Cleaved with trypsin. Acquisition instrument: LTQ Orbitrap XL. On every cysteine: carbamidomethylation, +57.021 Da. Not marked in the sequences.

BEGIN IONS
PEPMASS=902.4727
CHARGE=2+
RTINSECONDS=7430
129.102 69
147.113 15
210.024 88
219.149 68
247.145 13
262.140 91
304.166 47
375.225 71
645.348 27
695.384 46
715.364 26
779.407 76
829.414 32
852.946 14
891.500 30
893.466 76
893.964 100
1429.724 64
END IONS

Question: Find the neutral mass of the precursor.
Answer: It comes to 1802.931 Da, via (m/z − 1.00728) × 2.

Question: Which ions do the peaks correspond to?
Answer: 129.102: y1-18; 147.113: y1; 219.149: a2; 247.145: b2; 262.140: y2; 304.166: b3; 375.225: y3; 645.348: y6; 715.364: b14(2+); 779.407: y15(2+); 829.414: b16(2+); 852.946: y16(2+); 891.500: y8; 893.466: precursor-18(2+); 893.964: precursor-17(2+); 1429.724: b14

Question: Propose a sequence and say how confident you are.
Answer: VFGATDGHKFVNGVLDK
Confidence in the match: 0.99

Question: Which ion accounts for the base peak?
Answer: For m/z 893.964, the assignment is precursor-17(2+): the whole peptide after loss of ammonia.

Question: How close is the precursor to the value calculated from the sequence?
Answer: The error is -0.4 ppm relative to the theoretical m/z of 902.4730.

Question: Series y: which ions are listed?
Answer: y1, y2, y3, y6, y8, y15 and y16.

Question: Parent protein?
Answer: Transcription antitermination protein NusB (nusB, Q88QH5), residues 135 to 151.